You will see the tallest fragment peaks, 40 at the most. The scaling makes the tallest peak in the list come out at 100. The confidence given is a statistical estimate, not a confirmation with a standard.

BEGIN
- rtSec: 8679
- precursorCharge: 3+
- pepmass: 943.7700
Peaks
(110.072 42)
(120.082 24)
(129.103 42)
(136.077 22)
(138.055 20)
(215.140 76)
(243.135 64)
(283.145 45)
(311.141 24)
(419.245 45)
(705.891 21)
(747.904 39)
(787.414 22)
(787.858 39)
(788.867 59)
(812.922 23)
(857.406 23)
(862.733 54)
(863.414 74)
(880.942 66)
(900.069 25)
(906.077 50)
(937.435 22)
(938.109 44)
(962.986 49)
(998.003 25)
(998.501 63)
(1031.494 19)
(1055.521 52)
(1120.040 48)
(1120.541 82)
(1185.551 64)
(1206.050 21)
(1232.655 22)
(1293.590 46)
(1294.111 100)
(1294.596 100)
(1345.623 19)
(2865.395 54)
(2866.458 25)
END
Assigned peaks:
419.245 y3
812.922 y13++
962.986 y15++
998.501 y16++
1120.541 y18++
1294.111 y21++
906.077 y22+++
243.135 b2
1206.050 b20++
215.140 a2
938.109 precursor-NH3+++
110.072 imm(H)
136.077 imm(Y)
Best match: LESEMEDAYHEHQAN[Deamidated]LLRQDLMR
Estimated probability: 0.40
Other candidates: LESEMEDAYHEHQ[Deamidated]ANLLRQDLMR (0.25); LESEMEDAYHEHQANLLRQ[Deamidated]DLMR (0.25)
Measured neutral mass: 2828.288 Da

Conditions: The origin of the sample is Homo sapiens. Recorded for this sample: material: cells; extract: HLA class I bound peptides (immunoprecipitation); fraction: SCX fraction 3. Fragmentation used: HCD.